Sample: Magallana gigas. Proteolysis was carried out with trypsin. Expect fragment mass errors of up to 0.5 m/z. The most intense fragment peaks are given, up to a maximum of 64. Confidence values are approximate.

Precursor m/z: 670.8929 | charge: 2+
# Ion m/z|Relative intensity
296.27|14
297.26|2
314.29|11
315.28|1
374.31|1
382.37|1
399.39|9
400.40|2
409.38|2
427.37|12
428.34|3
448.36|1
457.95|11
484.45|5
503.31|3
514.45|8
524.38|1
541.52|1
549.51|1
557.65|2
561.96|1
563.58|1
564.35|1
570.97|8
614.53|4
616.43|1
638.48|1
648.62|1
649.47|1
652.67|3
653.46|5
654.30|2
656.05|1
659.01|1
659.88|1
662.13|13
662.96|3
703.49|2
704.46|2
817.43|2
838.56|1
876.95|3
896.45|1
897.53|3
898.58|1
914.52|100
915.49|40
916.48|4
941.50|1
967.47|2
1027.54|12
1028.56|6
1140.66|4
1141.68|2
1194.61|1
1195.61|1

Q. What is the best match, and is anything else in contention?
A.
1. ISILPNSIENLK [confident]

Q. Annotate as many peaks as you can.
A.
914.52 → y8
915.49 → y8 M+1
296.27 → b3-H2O
662.13 → precursor-H2O++
427.37 → b4
1027.54 → y9
314.29 → b3
457.95 → y8++
399.39 → a4
514.45 → y9++
570.97 → y10++
1028.56 → y9 M+1
1140.66 → y10
614.53 → y11++
428.34 → b4 M+1
897.53 → y8-NH3
503.31 → y4
817.43 → y7
1141.68 → y10 M+1
898.58 → y8-NH3 M+1
838.56 → b8
374.31 → y3
616.43 → y5

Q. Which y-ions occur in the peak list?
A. y3, y4, y5, y7, y8, y9, y10 and y11.

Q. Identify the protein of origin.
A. E3 ubiquitin-protein ligase LRSAM1 (A0A8W8LG22), residues 173 to 184 (not unique: other genes encoding it, 1).

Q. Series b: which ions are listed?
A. b3, b4 and b8.